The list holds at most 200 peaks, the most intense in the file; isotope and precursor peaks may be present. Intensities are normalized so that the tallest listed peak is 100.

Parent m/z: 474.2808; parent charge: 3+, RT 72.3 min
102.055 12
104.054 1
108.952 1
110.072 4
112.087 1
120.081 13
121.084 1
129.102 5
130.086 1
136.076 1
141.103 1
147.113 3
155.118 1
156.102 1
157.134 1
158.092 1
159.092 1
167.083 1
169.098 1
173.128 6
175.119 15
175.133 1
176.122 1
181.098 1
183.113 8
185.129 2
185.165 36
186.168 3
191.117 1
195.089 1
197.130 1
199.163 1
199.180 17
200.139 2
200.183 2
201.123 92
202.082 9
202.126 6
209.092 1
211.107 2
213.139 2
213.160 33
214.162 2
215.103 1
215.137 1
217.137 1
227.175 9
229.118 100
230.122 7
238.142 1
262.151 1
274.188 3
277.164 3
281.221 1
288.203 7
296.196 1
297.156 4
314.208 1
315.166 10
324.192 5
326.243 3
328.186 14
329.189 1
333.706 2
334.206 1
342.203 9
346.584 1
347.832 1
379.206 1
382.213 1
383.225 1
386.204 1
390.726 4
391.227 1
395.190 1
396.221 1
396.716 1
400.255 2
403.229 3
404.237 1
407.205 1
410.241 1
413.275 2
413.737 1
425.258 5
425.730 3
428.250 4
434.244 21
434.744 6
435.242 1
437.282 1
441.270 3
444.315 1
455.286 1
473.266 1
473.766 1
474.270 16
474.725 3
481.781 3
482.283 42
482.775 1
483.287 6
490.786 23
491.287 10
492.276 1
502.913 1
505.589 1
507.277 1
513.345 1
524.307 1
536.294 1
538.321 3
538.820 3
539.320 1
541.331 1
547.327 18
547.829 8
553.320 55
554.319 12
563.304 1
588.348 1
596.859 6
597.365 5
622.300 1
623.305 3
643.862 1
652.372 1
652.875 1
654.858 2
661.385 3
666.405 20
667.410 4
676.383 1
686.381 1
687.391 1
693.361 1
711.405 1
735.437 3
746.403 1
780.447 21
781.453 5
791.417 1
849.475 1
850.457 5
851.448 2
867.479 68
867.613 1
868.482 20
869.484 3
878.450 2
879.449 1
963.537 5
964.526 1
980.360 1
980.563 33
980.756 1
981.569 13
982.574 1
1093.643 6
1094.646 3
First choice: VEVLLSNLAGHLR
Match probability: 0.99
PTMs: none; Formula: C63H109N19O18; Calculated mass: 1419.8198 Da; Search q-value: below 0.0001; Protein's organism: Paracoccus denitrificans; Neutral mass: 1419.821 Da
Marked peaks: [(229.118, "b2"), (201.123, "a2"), (867.479, "y8"), (553.320, "y5"), (482.283, "y4"), (185.165, "int. VL-CO"), (980.563, "y9"), (213.160, "int. VL"), (490.786, "y9++"), (434.244, "y8++"), (780.447, "y7"), (868.482, "y8 13C"), (666.405, "y6"), (547.327, "y10++"), (199.180, "int. LL-CO"), (175.119, "y1"), (328.186, "b3"), (981.569, "y9 13C"), (554.319, "y5 13C"), (102.055, "immonium E"), (491.287, "y9++ 13C"), (315.166, "int. LSN"), (227.175, "int. LL"), (202.082, "int. SN"), (342.203, "int. EVL"), (547.829, "y10++ 13C"), (230.122, "b2 13C"), (288.203, "y2"), (1093.643, "y10"), (202.126, "a2 13C"), (596.859, "y11++"), (434.744, "y8++ 13C"), (483.287, "y4 13C"), (850.457, "y8-NH3"), (597.365, "y11++ 13C"), (425.258, "y3"), (324.192, "int. EVL-H2O"), (781.453, "y7 13C"), (963.537, "y9-NH3"), (390.726, "y7++"), (667.410, "y6 13C"), (428.250, "int. LLSN"), (110.072, "immonium H"), (297.156, "int. LSN-H2O"), (425.730, "y8-NH3++"), (1094.646, "y10 13C"), (661.385, "y12++"), (326.243, "int. VLL"), (538.820, "y10-H2O++ 13C"), (538.321, "y10-H2O++"), (441.270, "b4"), (869.484, "y8 13C2"), (481.781, "y9-H2O++"), (186.168, "int. VL-CO 13C"), (277.164, "y5++"), (333.706, "y6++"), (211.107, "b2-H2O"), (214.162, "int. VL 13C"), (413.275, "a4"), (185.129, "int. LA"), (200.183, "int. LL-CO 13C"), (157.134, "int. LA-CO"), (314.208, "int. LLS"), (329.189, "b3 13C"), (588.348, "y11-NH3++"), (982.574, "y9 13C2"), (386.204, "int. SNLA"), (391.227, "y7++ 13C"), (435.242, "y8++ 13C2"), (536.294, "y5-NH3"), (455.286, "int. EVLL"), (652.372, "y12-H2O++"), (539.320, "y10-H2O++ 13C2"), (849.475, "y8-H2O"), (158.092, "y1-NH3"), (112.087, "immonium R-NH3"), (652.875, "y12-H2O++ 13C"), (379.206, "int. LAGH"), (382.213, "y7-NH3++"), (296.196, "int. LLS-H2O"), (334.206, "y6++ 13C"), (176.122, "y1 13C"), (195.089, "int. GH")]

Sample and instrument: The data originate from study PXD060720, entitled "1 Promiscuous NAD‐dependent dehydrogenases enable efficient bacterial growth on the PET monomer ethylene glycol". Origin (species): Paracoccus denitrificans SD1. Sample details: material: cells. The proteins underwent trypsin digestion. The instrument was Orbitrap Exploris 480, and the fragmentation method was HCD.